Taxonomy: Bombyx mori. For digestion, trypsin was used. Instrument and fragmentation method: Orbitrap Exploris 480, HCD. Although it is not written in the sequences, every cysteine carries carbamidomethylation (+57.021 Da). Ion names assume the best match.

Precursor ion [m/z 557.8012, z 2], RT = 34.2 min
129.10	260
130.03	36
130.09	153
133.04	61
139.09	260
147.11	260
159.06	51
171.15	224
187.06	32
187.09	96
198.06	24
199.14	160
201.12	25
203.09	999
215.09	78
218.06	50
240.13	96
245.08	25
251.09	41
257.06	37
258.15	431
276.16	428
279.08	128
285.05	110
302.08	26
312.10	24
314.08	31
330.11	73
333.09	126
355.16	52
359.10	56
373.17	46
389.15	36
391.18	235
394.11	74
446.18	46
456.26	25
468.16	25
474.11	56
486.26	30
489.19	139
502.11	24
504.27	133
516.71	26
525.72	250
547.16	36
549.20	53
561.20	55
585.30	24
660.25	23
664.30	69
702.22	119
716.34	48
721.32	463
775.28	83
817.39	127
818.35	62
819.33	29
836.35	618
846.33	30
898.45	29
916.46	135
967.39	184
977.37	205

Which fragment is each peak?
147.11 → y(1) +K
456.26 → y(4) +HTA
585.30 → y(5) +E
716.34 → y(6) +M
817.39 → y(7) +T
916.46 → y(8) +V
199.14 → b(2) +VV
129.10 → y(1)-H2O
130.09 → y(1)-NH3
201.12 → y(2)-NH3
898.45 → y(8)-H2O
171.15 → a(2)

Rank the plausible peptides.
VVVTMEHTAK (confidence 0.99)
Another precursor seems to contribute: M(+15.99)MDGCLDEK (2+), giving y(2) 276.16, b(2) 279.08, y(3) 391.18, b(3) 394.11, y(4) 504.27, y(5) 664.30, y(6) 721.32, y(7) 836.35, y(8) 967.39